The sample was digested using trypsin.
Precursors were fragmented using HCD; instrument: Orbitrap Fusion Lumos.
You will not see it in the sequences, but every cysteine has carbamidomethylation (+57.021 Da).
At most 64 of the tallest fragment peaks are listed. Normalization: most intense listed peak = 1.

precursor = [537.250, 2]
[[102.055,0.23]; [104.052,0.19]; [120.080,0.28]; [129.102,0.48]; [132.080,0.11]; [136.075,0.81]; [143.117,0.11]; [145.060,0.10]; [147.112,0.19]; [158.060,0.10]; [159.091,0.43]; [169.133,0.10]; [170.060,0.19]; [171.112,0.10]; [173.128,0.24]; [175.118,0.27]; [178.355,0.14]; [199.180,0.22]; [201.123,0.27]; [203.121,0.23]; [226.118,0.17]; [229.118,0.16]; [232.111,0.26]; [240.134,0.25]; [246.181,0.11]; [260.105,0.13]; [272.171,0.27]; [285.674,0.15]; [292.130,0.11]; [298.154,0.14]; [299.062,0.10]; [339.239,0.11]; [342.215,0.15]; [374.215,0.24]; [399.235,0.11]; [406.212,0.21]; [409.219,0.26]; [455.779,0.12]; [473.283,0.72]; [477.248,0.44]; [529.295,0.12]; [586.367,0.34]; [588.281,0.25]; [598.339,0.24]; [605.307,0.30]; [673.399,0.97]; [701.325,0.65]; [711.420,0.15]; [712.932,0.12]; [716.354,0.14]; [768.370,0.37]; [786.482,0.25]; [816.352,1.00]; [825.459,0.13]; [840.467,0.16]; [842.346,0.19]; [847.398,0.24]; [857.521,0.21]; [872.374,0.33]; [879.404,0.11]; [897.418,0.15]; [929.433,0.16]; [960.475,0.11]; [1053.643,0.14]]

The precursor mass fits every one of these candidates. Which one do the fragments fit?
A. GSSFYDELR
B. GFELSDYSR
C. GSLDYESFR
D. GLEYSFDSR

C, sequence GSLDYESFR.

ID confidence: high, 99%
What each peak is: 102.055 imm. E, 120.080 imm. F, 136.075 imm. Y, 145.060 b2, 175.118 y1, 240.134 b3-H2O, 409.219 y3, 701.325 y5, 816.352 y6, 929.433 y7
Further peaks fit a co-eluting peptide: CVKPLLEYQACVK [z=3] - 147.112 y1, 246.181 y2, 260.105 b2, 406.212 y3, 477.248 y4, 598.339 b5, 605.307 y5, 711.420 b6, 768.370 y6, 840.467 b7, 897.418 y7